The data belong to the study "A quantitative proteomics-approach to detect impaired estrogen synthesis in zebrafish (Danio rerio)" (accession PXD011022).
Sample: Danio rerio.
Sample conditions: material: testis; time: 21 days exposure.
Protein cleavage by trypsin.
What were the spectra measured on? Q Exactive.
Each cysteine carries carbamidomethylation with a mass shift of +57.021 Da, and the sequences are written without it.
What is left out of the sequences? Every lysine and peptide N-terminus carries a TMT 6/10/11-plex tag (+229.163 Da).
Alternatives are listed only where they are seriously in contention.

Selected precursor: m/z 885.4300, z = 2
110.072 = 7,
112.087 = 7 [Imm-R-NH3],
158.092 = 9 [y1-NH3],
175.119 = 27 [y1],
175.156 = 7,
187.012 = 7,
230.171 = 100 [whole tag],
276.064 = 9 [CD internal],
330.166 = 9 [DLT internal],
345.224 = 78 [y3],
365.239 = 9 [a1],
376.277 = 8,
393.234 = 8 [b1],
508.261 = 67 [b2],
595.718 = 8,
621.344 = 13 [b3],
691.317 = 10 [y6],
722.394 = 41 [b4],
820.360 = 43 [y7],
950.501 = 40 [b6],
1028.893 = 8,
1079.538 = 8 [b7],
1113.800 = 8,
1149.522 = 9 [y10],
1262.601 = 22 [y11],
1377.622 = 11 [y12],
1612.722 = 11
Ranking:
  YDLTIDEACDLGR [very high, 99%]
Mods: only the fixed ones
Precursor error: -2.8 ppm
Intensity explained: 89%
Source protein: Proteasome subunit beta (psmb5, Q6IQD0)
Position in protein: 210-222
Organism: Danio rerio
Observed mass: 1768.845 Da
Order not shown by the fragments: I5-D6, A8-D10, L11-G12